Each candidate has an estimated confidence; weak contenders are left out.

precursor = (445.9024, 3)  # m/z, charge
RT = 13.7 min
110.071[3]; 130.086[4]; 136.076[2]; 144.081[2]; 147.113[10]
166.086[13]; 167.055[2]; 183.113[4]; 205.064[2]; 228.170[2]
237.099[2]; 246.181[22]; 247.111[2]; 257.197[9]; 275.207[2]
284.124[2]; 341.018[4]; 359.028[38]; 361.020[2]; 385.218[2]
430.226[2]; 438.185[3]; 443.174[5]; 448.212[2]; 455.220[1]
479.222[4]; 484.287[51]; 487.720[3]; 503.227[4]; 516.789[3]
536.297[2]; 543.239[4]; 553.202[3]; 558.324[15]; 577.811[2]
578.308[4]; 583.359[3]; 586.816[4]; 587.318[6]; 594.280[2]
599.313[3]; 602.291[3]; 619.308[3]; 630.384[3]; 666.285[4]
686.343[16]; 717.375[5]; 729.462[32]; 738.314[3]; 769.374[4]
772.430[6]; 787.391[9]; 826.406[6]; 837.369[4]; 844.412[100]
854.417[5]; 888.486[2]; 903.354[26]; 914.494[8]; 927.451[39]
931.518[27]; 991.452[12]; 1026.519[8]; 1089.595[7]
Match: VM[+15.9949]GTSDVRLDVK
Conf.: confident, 99%
PTMs: oxidation on M2
Elemental formula: C55H98N16O20S
Theoretical neutral mass: 1334.6864 Da
Mass error: -0.8 ppm
Matched intensity: 32%
Bonds covered: 6 of 11
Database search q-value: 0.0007
Fragment matches:
484.287 internal-DVRL
729.462 y6
931.518 y8
246.181 y2
147.113 y1
1026.519 b10-CH4SO
914.494 y8-NH3
1089.595 y10
130.086 y1-NH3
543.239 b6-CH4SO
183.113 b2-CH4SO
516.789 y9++
228.170 y2-H2O
385.218 internal-RLD
247.111 b2
536.297 y10-H2O++

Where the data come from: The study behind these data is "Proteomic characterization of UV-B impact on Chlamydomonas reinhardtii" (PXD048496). Organism: Chlamydomonas reinhardtii. Recorded for this sample: material: cells, membrane-enriched pellet; treatment: control (UV-B blocked); time: 16 h; medium: High Salt Medium. Proteins were cut into peptides with trypsin. Mass spectrometer used: Q Exactive HF.